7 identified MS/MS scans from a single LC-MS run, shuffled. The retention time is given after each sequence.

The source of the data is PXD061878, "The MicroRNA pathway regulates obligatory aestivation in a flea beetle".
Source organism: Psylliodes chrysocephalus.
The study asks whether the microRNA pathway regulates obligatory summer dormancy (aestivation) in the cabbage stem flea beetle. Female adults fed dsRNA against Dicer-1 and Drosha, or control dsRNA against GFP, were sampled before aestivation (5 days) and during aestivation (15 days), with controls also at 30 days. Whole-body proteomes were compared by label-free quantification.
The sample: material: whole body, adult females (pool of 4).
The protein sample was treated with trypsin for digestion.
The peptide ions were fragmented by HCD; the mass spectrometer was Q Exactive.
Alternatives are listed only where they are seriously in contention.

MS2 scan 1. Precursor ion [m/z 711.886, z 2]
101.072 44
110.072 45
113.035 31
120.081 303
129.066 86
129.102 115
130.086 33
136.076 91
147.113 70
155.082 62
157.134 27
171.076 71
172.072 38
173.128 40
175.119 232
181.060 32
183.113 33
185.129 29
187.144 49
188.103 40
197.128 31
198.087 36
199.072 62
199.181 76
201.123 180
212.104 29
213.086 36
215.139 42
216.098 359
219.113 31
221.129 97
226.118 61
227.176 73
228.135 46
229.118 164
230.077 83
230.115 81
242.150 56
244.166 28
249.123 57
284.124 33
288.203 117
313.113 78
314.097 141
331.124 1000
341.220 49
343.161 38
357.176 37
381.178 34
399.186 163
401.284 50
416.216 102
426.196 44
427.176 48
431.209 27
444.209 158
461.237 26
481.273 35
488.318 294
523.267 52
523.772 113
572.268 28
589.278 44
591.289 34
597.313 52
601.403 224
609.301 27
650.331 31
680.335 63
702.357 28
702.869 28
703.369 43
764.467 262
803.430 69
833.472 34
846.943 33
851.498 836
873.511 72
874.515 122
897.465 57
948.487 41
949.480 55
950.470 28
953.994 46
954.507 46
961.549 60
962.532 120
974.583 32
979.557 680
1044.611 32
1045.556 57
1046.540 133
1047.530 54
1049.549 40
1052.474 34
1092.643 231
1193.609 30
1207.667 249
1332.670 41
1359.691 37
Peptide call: TNDLQSYISIIR - 99%
Labelled peaks:
imm Q	101.07
imm Y	136.08
internal-IS-CO	173.13
y1	175.12
internal-IS-H2O	183.11
a2	188.10
b2-H2O	198.09
b2-NH3	199.07
internal-II-CO	199.18
internal-IS	201.12
b2	216.10
internal-II	227.18
internal-DL	229.12
internal-ND	230.08
internal-LQ	242.15
y2	288.20
b3-H2O	313.11
b3-NH3	314.10
b3	331.12
internal-NDL	343.16
internal-DLQ	357.18
y3	401.28
a4	416.22
b4-H2O	426.20
b4	444.21
y8-H2O(2+)	481.27
y4	488.32
b5	572.27
y5	601.40
precursor-NH3(2+)	703.37
y6	764.47
y7	851.50
y8-H2O	961.55
y8-NH3	962.53
y8	979.56
y9	1092.64
y10	1207.67
Elution time: 61.8 minutes

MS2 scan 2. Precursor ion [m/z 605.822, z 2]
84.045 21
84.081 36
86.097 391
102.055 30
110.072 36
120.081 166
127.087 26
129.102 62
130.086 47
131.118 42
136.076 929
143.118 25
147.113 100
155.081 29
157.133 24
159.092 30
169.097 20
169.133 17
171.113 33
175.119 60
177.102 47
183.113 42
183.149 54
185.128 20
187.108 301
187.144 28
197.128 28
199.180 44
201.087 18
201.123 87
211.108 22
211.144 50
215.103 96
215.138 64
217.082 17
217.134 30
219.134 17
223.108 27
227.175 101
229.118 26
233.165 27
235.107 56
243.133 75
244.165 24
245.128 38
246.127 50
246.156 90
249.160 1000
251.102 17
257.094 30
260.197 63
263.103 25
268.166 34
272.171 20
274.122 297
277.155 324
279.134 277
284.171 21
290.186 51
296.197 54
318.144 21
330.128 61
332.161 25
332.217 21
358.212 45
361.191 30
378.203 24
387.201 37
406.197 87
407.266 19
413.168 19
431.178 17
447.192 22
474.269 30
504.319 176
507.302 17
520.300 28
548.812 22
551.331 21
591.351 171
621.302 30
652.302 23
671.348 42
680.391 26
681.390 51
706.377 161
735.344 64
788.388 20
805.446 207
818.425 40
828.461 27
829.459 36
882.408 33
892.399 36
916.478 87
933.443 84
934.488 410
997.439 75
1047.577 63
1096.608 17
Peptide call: YLEVDSPFLK - 99%
Labelled peaks:
imm E-H2O	84.05
imm K-NH3	84.08
imm L/I	86.10
imm E	102.06
imm F	120.08
y1-H2O	129.10
y1-NH3	130.09
imm Y	136.08
y1	147.11
internal-VD-CO	187.11
internal-EV-CO	201.12
internal-EV-H2O	211.11
internal-VD	215.10
internal-LE-CO	215.14
internal-PF-CO	217.13
internal-EV	229.12
internal-LE	243.13
internal-PF	245.13
a2	249.16
y2	260.20
b2	277.16
internal-SPF	332.16
internal-PFL	358.21
a3	378.20
b3	406.20
y3	407.27
internal-EVDS	431.18
y4	504.32
y5	591.35
y6	706.38
y7	805.45
y8-H2O	916.48
b8-H2O	933.44
y8	934.49
y9	1047.58
Elution time: 53.9 minutes

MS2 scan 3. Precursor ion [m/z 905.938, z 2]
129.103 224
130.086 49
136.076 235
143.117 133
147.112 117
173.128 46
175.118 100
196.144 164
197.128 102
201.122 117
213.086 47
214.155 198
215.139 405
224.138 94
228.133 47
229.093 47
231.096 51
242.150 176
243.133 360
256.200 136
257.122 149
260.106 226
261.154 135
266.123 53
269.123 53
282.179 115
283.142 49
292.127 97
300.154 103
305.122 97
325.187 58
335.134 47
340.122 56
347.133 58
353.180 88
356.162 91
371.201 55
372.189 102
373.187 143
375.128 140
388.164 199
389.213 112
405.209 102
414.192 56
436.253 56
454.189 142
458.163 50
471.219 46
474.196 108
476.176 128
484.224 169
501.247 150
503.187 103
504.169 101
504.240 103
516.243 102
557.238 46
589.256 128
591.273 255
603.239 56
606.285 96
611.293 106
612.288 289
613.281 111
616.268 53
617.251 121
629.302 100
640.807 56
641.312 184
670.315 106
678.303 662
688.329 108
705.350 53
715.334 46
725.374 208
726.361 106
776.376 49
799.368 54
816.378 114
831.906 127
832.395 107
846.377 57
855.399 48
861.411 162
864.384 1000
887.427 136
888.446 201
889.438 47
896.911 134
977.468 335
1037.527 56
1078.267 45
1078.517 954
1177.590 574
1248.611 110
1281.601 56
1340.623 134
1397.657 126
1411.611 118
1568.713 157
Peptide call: LEGNGYVTIWSSDQNK - 99%
Labelled peaks:
y1-H2O	129.10
y1-NH3	130.09
imm Y	136.08
y1	147.11
internal-VT-CO	173.13
internal-VT	201.12
a2	215.14
internal-GNG	229.09
b2	243.13
y2	261.15
b3	300.15
internal-NGY	335.13
y3-H2O	371.20
y3-NH3	372.19
y3	389.21
b4	414.19
b5-NH3	454.19
b5	471.22
internal-WSSD	476.18
y4	504.24
y5	591.27
b6-H2O	616.27
b6-NH3	617.25
y6	678.30
b7-H2O	715.33
b8-H2O	816.38
y7-H2O	846.38
y7	864.38
precursor-H2O(2+)	896.91
y8	977.47
y9	1078.52
y10	1177.59
y11	1340.62
y12	1397.66
y14	1568.71
Elution time: 46.3 minutes

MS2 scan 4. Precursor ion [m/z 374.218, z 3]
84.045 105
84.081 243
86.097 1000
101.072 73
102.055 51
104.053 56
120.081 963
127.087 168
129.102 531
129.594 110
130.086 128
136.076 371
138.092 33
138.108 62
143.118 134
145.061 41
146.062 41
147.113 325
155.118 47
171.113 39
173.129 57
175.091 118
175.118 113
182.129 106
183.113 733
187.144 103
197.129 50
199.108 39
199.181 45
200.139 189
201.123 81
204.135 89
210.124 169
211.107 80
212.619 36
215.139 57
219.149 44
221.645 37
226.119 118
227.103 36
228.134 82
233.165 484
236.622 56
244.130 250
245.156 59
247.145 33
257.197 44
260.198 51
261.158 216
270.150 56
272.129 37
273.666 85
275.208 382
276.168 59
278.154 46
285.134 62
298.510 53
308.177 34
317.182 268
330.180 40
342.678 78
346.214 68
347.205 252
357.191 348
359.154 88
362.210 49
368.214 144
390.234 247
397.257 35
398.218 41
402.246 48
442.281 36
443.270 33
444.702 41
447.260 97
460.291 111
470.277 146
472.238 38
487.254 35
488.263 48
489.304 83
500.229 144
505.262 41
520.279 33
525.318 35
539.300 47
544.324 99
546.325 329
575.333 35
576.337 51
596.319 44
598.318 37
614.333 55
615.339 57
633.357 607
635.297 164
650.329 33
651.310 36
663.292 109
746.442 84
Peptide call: QVFLSGVDKK - 99%
Labelled peaks:
imm Q-NH3	84.05
imm K-NH3	84.08
imm L/I	86.10
a1	101.07
imm F	120.08
y1-H2O	129.10
y2-NH3(2+)	129.59
y1-NH3	130.09
y2(2+)	138.11
internal-SG	145.06
y1	147.11
internal-LS-CO	173.13
internal-LS-H2O	183.11
a2	200.14
internal-LS	201.12
b2-H2O	210.12
b2-NH3	211.11
internal-VF-CO	219.15
b2	228.13
internal-FL-CO	233.17
internal-DK	244.13
y4(2+)	245.16
internal-VF	247.15
y2-H2O	257.20
internal-FL	261.16
y5(2+)	273.67
y2	275.21
y8(3+)	298.51
y6-H2O(2+)	308.18
y6(2+)	317.18
a3	347.21
b3-H2O	357.19
internal-SGVD	359.15
precursor-H2O(3+)	368.21
y3	390.23
y8(2+)	447.26
b4-H2O	470.28
y4	489.30
y5	546.33
b6-H2O	614.33
y6	633.36
y7	746.44
Elution time: 21.0 minutes

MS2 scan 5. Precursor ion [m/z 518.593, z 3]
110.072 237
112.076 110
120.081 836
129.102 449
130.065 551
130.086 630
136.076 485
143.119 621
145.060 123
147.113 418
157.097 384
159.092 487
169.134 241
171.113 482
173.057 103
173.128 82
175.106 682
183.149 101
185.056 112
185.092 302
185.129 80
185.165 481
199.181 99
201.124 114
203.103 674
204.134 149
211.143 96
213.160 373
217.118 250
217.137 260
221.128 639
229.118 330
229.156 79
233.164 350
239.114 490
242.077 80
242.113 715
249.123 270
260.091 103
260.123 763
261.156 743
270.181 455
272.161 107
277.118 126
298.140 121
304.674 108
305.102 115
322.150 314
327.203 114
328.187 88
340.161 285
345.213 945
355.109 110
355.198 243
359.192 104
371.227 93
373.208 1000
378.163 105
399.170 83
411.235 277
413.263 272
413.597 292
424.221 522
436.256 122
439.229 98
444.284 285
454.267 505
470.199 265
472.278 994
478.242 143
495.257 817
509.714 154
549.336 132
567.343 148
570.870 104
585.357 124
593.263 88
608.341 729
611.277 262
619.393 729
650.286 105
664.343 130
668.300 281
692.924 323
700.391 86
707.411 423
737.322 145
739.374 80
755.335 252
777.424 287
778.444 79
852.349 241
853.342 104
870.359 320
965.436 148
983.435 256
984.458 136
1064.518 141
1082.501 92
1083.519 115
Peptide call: TFEPDWAVIAYGGK - 99%
Labelled peaks:
imm F	120.08
y1-H2O	129.10
y1-NH3	130.09
imm Y	136.08
y1	147.11
imm W	159.09
y2	204.13
a2	221.13
b2	249.12
y3	261.16
y6(2+)	304.67
b3	378.16
internal-PDW	399.17
y4	424.22
y5	495.26
y6	608.34
y7	707.41
y8	778.44
Elution time: 65.0 minutes

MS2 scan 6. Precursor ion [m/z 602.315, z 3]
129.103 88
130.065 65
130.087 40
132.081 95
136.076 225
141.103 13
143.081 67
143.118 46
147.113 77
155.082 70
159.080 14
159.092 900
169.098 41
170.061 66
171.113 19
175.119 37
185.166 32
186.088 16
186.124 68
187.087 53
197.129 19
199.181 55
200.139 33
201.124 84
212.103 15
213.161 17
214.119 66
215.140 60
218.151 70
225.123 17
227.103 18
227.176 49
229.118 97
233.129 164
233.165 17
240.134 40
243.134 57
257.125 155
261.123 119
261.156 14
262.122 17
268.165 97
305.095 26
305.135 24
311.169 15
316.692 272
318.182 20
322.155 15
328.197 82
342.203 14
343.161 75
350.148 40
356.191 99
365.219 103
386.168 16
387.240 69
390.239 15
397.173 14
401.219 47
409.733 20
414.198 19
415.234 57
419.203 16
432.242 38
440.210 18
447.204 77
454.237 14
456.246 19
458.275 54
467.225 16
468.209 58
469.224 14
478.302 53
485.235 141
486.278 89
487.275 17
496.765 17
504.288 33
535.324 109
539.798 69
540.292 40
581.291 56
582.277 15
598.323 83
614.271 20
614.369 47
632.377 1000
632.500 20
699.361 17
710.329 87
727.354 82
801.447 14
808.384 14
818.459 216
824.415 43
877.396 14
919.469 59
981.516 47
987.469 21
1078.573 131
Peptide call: AANVEIEPYWPGLFAK - 99%
Labelled peaks:
y1-H2O	129.10
y1-NH3	130.09
imm Y	136.08
b2	143.08
internal-GL-CO	143.12
y1	147.11
internal-PG	155.08
imm W	159.09
internal-GL	171.11
internal-AN	186.09
internal-NV-CO	186.12
y2-H2O	200.14
y2-NH3	201.12
internal-NV	214.12
internal-EI-CO	215.14
y2	218.15
internal-EI-H2O	225.12
internal-EP	227.10
internal-VE	229.12
internal-PY-CO	233.13
internal-EI	243.13
b3	257.13
internal-PY	261.12
y5(2+)	268.17
y6(2+)	316.69
internal-GLF	318.18
internal-YW-CO	322.16
a4	328.20
internal-VEI	342.20
internal-NVE	343.16
internal-YW	350.15
b4	356.19
y3	365.22
y7-NH3(2+)	401.22
y7(2+)	409.73
internal-ANVE	414.20
internal-PGLF	415.23
internal-PYW	447.20
internal-NVEI	456.25
b5-H2O	467.23
b5-NH3	468.21
y4	478.30
b5	485.24
y5	535.32
b6-NH3	581.29
b6	598.32
y6	632.38
b7-NH3	710.33
y7	818.46
b8	824.42
y8	981.52
b9	987.47
y9	1078.57
Elution time: 73.6 minutes

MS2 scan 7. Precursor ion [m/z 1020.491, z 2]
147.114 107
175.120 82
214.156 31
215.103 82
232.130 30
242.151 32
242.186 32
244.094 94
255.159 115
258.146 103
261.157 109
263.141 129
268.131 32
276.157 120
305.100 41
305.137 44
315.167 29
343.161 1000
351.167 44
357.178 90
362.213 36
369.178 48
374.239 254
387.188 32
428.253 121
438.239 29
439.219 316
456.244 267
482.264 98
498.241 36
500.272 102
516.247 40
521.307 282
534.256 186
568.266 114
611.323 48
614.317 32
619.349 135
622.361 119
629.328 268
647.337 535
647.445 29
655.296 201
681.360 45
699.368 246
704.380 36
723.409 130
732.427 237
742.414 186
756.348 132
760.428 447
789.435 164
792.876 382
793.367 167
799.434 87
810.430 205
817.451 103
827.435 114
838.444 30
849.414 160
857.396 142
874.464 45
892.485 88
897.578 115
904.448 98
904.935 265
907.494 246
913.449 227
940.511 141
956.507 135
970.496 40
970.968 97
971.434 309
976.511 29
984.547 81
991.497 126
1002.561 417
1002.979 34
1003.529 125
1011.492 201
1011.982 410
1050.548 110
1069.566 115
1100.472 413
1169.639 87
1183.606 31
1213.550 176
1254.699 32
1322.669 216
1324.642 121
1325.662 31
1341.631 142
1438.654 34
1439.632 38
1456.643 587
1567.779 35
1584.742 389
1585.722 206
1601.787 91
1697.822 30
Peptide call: VDQIKDQIENTTSEYEK - 99%
Labelled peaks:
y1	147.11
internal-QI-CO	214.16
b2	215.10
internal-QI	242.15
internal-IK	242.19
internal-DQ	244.09
y2-H2O	258.15
y2	276.16
a3	315.17
b3	343.16
internal-DQI	357.18
a4	428.25
b4-H2O	438.24
y3	439.22
b4	456.24
y4	568.27
y5	655.30
b6-H2O	681.36
b6	699.37
y6	756.35
y13(2+)	792.88
a7	799.43
b7	827.44
y14(2+)	849.41
y7	857.40
y15-H2O(2+)	904.45
y15-NH3(2+)	904.94
y15(2+)	913.45
b8	940.51
y16(2+)	970.97
y8	971.43
precursor-H2O(2+)	1011.49
precursor-NH3(2+)	1011.98
b9	1069.57
y9	1100.47
b10	1183.61
y10	1213.55
y11	1341.63
y12-H2O	1438.65
y12-NH3	1439.63
y12	1456.64
y13	1584.74
b14	1601.79
y14	1697.82
Elution time: 32.2 minutes